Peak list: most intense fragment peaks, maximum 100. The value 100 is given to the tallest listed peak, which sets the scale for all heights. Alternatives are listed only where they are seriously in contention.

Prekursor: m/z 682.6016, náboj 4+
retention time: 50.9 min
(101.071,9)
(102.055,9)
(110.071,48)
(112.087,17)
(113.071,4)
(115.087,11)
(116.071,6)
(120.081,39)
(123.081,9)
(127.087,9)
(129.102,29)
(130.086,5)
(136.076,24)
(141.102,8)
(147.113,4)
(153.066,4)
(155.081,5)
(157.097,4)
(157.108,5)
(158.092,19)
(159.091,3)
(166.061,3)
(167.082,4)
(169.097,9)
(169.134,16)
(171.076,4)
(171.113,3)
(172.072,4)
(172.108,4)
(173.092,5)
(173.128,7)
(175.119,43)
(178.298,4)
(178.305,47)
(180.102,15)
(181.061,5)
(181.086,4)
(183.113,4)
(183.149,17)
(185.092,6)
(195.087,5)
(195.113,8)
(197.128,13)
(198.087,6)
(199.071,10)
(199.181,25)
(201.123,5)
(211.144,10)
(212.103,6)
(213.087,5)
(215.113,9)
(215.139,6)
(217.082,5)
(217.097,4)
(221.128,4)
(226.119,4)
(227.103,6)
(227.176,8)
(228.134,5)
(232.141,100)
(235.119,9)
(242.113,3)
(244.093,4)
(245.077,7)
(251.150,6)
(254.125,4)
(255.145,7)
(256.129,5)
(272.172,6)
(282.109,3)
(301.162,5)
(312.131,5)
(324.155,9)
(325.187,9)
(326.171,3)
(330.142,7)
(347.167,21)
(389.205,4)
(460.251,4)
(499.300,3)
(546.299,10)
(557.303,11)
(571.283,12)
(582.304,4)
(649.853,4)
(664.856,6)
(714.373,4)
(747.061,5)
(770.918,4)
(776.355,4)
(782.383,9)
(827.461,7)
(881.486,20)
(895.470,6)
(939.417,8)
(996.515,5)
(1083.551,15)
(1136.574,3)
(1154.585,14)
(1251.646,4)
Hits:
- ILM[Oxidation]DEEGNRLIENFRPVQPLN[Deamidated]GR 99%
Modifications: oxidation on M3 and deamidation on N21
Molecular formula: C117H191N35O38S
Mass error: -1.4 ppm
Cleavages seen: 12 of 22
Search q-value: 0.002
Source protein: Carbonic anhydrase (O3P69_006338, A0AAW0U2T6)
Location: 162-184
Organism: Scylla paramamosain
Neutral mass: 2726.377 Da
Marked peaks:
* 101.071 = immonium Q
* 102.055 = immonium E
* 112.087 = immonium R-NH3
* 120.081 = immonium F
* 157.108 = y(1)-H2O
* 158.092 = y(1)-NH3
* 175.119 = y(1)
* 199.181 = a(2)
* 215.113 = y(2)-NH3
* 227.176 = b(2)
* 232.141 = y(2)
* 325.187 = internal PVQ
* 326.171 = internal PLN[Deamidated]
* 330.142 = y(3)-NH3
* 347.167 = y(3)
* 460.251 = y(4)
* 557.303 = y(5)
* 649.853 = y(11)++
* 714.373 = y(12)++
* 747.061 = y(19)+++
* 770.918 = y(13)++
* 827.461 = y(14)++
* 881.486 = y(8)

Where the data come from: In terms of species, the sample is from Scylla paramamosain. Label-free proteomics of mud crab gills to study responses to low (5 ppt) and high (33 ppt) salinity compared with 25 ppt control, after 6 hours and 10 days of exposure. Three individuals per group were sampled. The digestion used trypsin. Acquisition details: instrument Orbitrap Fusion Lumos, fragmentation HCD.